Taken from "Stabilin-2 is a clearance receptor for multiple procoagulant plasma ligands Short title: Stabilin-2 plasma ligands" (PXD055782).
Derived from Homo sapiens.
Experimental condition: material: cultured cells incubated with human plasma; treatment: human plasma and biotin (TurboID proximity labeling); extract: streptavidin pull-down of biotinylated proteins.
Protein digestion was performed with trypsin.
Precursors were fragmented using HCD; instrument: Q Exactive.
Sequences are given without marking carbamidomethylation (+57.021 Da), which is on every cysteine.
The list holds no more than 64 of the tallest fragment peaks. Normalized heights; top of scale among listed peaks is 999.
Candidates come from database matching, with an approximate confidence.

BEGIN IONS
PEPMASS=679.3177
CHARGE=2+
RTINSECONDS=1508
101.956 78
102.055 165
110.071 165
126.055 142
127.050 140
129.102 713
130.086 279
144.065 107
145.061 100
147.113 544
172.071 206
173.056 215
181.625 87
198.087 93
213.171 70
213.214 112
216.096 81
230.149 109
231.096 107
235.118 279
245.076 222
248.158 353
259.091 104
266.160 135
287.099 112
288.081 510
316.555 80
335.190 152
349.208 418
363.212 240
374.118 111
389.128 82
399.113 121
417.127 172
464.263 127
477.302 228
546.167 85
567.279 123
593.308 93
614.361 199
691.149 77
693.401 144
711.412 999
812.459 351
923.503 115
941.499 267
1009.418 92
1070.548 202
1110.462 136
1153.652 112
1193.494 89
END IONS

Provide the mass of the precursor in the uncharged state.
That works out to 1356.621 Da: (m/z − 1.00728) × 2.

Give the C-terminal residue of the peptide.
Lysine, written K.

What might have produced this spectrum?
1. N[+0.9840]GDEETPHKTTK 0.98

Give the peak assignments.
mz,ion
102.055,immonium E
110.071,immonium H
129.102,y1-H2O
130.086,y1-NH3
145.061,a2
147.113,y1
173.056,b2
230.149,y2-H2O
231.096,internal-ET
235.118,internal-PH
245.076,internal-DE
248.158,y2
259.091,internal-EE
266.160,internal-HK
288.081,b3
349.208,y3
363.212,internal-PHK
374.118,internal-DEE
389.128,a4
399.113,b4-H2O
417.127,b4
464.263,internal-TPHK
477.302,y4
546.167,b5
614.361,y5
693.401,y6-H2O
711.412,y6
812.459,y7
923.503,y8-H2O
941.499,y8
1009.418,b9
1070.548,y9
1110.462,b10
1193.494,b11-H2O